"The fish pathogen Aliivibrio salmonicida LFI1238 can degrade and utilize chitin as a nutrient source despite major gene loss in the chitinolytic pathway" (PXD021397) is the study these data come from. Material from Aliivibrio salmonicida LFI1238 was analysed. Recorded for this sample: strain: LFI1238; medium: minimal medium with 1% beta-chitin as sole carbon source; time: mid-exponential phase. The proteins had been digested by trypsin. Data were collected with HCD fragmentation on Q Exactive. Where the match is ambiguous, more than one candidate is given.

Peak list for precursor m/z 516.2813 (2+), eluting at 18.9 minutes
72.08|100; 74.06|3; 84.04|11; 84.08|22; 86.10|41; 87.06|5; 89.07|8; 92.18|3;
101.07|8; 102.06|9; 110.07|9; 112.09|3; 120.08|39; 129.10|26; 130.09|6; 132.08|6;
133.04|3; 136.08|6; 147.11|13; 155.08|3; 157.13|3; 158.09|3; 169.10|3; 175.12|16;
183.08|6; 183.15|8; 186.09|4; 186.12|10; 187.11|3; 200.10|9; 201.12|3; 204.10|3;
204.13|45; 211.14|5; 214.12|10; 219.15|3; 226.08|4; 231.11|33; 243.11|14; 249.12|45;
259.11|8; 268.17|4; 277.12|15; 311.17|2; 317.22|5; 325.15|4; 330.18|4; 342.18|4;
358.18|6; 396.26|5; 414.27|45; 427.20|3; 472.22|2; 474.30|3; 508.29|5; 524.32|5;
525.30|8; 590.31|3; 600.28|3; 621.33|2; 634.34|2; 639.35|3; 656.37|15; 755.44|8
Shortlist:
1. EFVNQPIGK - 0.99
Calculated monoisotopic mass: 1030.5447 Da
Error: +3.2 ppm
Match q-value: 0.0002
Protein match: 2',3'-cyclic-nucleotide 2'-phosphodiesterase/3'-nucleotidase (cpdB, B6ELP1)
Residues whose order the peaks leave open: E1-F2, N4-Q5
Peak assignments: y1+ at 147.11, y2+ at 204.13, y3+ at 317.22, y4+ at 414.27, y6+ at 656.37, y7+ at 755.44, b2+ at 277.12, y1-H2O+ at 129.10, y1-NH3+ at 130.09, y2-H2O+ at 186.12, y2-NH3+ at 187.11, y4-H2O+ at 396.26, y5-NH3+ at 525.30, y6-NH3+ at 639.35, b2-H2O+ at 259.11, b3-H2O+ at 358.18, b4-H2O+ at 472.22, b5-H2O+ at 600.28, a1+ at 102.06, a2+ at 249.12, PI-CO internal at 183.15, PI internal at 211.14, VN internal at 214.12, NQ internal at 243.11, PIG internal at 268.17, VNQ internal at 342.18, V immonium at 72.08, E-H2O immonium at 84.04, K-NH3 immonium at 84.08, L/I immonium at 86.10, N immonium at 87.06, Q immonium at 101.07, F immonium at 120.08